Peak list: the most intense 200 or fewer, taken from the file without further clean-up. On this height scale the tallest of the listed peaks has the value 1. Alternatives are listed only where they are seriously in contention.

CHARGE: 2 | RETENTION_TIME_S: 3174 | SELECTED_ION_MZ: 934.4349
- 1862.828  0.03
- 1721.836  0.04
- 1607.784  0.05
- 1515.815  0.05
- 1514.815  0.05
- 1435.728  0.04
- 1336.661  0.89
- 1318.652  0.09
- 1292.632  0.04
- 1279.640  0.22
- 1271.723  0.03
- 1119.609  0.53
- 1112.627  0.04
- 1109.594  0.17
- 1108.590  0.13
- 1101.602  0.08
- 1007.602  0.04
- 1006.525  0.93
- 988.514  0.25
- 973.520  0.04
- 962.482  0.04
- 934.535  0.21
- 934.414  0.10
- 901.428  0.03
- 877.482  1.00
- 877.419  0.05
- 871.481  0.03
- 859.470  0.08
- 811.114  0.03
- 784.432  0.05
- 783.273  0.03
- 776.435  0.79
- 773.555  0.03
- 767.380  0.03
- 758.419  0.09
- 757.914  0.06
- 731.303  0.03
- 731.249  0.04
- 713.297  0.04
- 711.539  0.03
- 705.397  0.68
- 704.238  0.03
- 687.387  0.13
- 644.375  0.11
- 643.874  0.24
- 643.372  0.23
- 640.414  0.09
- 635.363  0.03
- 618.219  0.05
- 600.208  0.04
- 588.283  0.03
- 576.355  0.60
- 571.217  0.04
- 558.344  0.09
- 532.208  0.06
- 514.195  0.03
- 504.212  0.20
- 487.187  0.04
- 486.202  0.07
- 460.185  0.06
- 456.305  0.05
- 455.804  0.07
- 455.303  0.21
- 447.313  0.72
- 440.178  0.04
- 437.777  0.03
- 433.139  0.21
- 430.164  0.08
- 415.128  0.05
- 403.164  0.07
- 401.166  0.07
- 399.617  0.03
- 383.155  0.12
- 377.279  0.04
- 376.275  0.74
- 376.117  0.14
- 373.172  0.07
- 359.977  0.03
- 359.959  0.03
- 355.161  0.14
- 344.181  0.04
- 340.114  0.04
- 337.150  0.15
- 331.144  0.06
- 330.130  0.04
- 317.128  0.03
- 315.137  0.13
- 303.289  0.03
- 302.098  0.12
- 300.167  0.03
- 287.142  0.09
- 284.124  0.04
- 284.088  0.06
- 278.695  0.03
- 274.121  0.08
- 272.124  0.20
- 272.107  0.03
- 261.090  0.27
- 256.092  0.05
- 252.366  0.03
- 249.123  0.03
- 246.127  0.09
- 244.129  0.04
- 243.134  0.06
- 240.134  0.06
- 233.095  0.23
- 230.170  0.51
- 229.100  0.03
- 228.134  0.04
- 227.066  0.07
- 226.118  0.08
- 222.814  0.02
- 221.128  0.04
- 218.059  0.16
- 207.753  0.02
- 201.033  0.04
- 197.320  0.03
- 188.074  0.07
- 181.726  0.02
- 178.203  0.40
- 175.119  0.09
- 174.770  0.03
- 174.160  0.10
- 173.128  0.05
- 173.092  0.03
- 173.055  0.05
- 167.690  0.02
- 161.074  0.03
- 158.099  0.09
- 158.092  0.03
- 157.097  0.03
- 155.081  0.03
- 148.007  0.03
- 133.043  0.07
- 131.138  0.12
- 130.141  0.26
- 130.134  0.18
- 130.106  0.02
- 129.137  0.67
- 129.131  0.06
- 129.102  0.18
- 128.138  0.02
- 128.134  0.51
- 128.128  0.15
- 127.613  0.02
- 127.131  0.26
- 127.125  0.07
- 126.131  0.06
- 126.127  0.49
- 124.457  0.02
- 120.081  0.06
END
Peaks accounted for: 877.482 -> y6; 1006.525 -> y7; 1336.661 -> y10; 776.435 -> y5; 376.275 -> y1; 447.313 -> y2; 705.397 -> y4; 129.137 -> reporter ion; 576.355 -> y3; 1119.609 -> y8; 128.134 -> reporter ion; 230.170 -> intact tag; 126.127 -> reporter ion; 261.090 -> b2; 130.141 -> reporter ion; 127.131 -> reporter ion; 988.514 -> y7-H2O; 233.095 -> a2; 1279.640 -> y9; 433.139 -> b4; 504.212 -> a5; 272.124 -> internal DGV; 130.134 -> reporter ion; 129.102 -> internal GV-CO; 218.059 -> internal GC(cam); 128.128 -> reporter ion; 376.117 -> b3; 687.387 -> y4-H2O; 302.098 -> internal EDG; 131.138 -> reporter ion; 558.344 -> y3-H2O; 758.419 -> y5-H2O; 246.127 -> internal C(cam)L-CO; 1318.652 -> y10-H2O; 859.470 -> y6-H2O; 274.121 -> internal C(cam)L; 1101.602 -> y8-H2O; 403.164 -> internal C(cam)LE; 133.043 -> Imm-C(cam); 127.125 -> reporter ion; 401.166 -> internal EDGV; 284.088 -> internal EDG-H2O; 532.208 -> b5; 129.131 -> reporter ion; 126.131 -> reporter ion; 243.134 -> internal LE; 331.144 -> internal GC(cam)L; 460.185 -> internal GC(cam)LE; 173.055 -> internal DG; 415.128 -> b4-H2O; 1607.784 -> y13; 344.181 -> internal LET; 1435.728 -> y11; 731.249 -> b7-H2O; 330.130 -> internal AEE; 571.217 -> b6-H2O; 377.279 -> y1 13C; 317.128 -> internal VGC(cam); 155.081 -> internal TA-H2O; 157.097 -> internal GV; 514.195 -> b5-H2O; 173.092 -> internal TA; 128.138 -> reporter ion; 130.106 -> internal GV-CO 13C
Leading candidate: MEDGVGC(cam)LETAEEAK(tmt)
Estimated probability: 0.99
Modified residues: carbamidomethylation on C7 and a TMT 6/10/11-plex tag on K15 | Formula: C73[13C]4H127N18[15N]O30S2 | Calculated monoisotopic mass: 1866.8542 Da | Precursor error: +0.5 ppm | Intensity explained: 72% | Bond coverage: 13 of 14 | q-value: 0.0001 | Source protein: Myosin-9 (Myh9, Q8VDD5) | Order taken from the database: M1-E2

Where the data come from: Material from Mus musculus was analysed. Sample details: run type: fraction series; material: liver; genotype: Hlcs floxed; time: 24 h fasted; tmt mix: eGFP-injected control and iCre-injected Hlcs liver knockout; fraction: 19. Protease: trypsin. Instrument = Orbitrap Fusion Lumos; fragmentation = HCD.